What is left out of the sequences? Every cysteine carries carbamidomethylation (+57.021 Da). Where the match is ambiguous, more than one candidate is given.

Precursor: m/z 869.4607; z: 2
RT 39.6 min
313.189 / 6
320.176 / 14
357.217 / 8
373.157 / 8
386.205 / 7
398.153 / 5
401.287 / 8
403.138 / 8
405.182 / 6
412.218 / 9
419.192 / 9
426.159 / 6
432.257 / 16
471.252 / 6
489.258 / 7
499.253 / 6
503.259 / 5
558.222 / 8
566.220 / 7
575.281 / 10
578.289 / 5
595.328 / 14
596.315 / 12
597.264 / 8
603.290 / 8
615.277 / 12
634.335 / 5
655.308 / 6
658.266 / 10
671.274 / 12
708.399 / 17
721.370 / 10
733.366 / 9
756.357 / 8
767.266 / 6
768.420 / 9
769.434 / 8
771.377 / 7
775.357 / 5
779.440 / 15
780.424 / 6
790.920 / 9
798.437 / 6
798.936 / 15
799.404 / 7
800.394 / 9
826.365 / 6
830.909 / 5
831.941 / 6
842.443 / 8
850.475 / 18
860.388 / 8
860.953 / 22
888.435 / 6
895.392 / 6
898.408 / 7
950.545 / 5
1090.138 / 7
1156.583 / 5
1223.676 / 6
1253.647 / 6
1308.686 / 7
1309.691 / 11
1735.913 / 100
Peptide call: AALSSSGNTVAALYLSGR, probability 90%
Elemental formula: C74H124N22O26 | Monoisotopic mass: 1736.9057 Da | Cleavages seen: 7 of 17 | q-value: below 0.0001 | Protein: DUF885 domain-containing protein (CCNA_03382, A0A0H3CCY9) | Organism: Caulobacter vibrioides | Observed mass: 1736.907 Da
Fragment assignments:
ion	m/z
y4	432.26
y5	595.33
y6	708.40
y7	779.44
y8	850.48
y13	1308.69
y16^2+	798.44
b10	888.44
y5-NH3	578.29
y15-NH3^2+	733.37
b5-H2O	412.22
b6-H2O	499.25
b9-H2O	771.38
precursor-NH3^2+	860.95
int(NTVA)	386.21
y13 isotope	1309.69

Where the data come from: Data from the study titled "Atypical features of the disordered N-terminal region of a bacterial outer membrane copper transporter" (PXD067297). The sample material stems from Caulobacter vibrioides NA1000. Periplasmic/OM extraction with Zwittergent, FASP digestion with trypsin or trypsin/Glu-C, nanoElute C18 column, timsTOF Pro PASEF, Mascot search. The digest was prepared with trypsin. Instrument | timsTOF Pro.